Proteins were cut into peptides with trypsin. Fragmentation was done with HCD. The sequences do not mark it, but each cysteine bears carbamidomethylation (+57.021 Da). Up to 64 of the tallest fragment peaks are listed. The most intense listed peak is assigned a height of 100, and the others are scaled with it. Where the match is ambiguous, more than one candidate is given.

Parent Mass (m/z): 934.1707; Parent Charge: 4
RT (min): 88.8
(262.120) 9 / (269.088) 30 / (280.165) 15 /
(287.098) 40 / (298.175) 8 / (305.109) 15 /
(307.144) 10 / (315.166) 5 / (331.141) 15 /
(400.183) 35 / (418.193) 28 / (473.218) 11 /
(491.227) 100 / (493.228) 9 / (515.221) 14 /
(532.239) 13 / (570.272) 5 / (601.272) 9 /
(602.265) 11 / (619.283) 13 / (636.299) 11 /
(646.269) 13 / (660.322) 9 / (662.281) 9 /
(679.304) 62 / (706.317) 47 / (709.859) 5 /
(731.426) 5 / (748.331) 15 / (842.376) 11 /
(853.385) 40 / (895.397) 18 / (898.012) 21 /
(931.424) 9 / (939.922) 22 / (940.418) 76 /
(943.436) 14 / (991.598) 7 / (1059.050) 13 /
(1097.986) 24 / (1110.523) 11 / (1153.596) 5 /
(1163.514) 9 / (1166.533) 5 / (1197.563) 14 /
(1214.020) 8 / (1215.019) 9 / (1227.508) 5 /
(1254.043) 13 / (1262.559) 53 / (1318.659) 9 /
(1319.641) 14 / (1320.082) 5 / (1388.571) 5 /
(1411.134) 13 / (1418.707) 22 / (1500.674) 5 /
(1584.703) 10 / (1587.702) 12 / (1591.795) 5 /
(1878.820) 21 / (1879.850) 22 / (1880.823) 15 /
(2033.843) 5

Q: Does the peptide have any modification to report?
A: Yes, namely carbamylation on the N-terminus.

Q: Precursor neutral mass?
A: That works out to 3732.654 Da: (m/z − 1.00728) × 4.

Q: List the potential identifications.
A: (carb)-SSSLNFSFPSLPTMGQMPGHSSDTSGLSFSQPSCK
Match probability: 0.99

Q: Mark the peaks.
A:
mz,ion
262.120,internal-NF
280.165,internal-PSL-H2O
287.098,b3-H2O
298.175,internal-PSL
305.109,b3
307.144,y2
315.166,internal-SLN
400.183,b4-H2O
418.193,b4
473.218,y4-H2O
491.227,y4
532.239,b5
601.272,y5-H2O
602.265,y5-NH3
619.283,y5
646.269,internal-PTMGQM
662.281,b6-NH3
679.304,b6
706.317,y6
748.331,b7-H2O
853.385,y7
895.397,b8-H2O
939.922,y18 2+
940.418,y8
1097.986,y21 2+
1110.523,y10
1163.514,y22 2+
1197.563,y11
1214.020,y23 2+
1254.043,y24-NH3 2+
1262.559,y24 2+
1411.134,y27 2+
1500.674,y14
1587.702,y15
1878.820,y18

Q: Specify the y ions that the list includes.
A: y2, y4, y5, y6, y7, y8, y10, y11, y14, y15, y18, y21, y22, y23, y24 and y27.

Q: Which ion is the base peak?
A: m/z 491.227 corresponds to y4, i.e. the last 4 residues (PSCK), charge 1+.

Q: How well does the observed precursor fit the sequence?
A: That is an error of +1.1 ppm, since the calculated m/z is 934.1696.

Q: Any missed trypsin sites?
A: None were missed.